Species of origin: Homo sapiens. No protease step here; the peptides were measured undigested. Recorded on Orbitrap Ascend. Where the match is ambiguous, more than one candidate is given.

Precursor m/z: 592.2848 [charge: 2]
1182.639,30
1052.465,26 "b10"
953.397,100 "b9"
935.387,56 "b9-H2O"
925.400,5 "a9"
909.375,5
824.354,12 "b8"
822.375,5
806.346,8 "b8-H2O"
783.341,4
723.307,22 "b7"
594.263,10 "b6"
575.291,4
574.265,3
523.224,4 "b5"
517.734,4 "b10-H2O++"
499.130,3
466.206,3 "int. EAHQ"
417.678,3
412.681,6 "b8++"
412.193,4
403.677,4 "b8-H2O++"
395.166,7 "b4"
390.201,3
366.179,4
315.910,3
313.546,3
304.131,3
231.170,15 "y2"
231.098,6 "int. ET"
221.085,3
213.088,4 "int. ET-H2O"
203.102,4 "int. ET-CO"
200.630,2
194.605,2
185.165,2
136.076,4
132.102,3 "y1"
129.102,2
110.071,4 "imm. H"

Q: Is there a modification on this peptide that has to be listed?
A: Nope.

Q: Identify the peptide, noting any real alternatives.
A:
  GEAHQAETEVL (prob. 0.99)

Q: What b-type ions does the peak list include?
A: b4, b5, b6, b7, b8, b9 and b10.

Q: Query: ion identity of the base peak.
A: The ion b9 gives the peak at m/z 953.397; it corresponds to the first 9 residues (GEAHQAETE), charge 1+.

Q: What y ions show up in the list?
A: y1 and y2.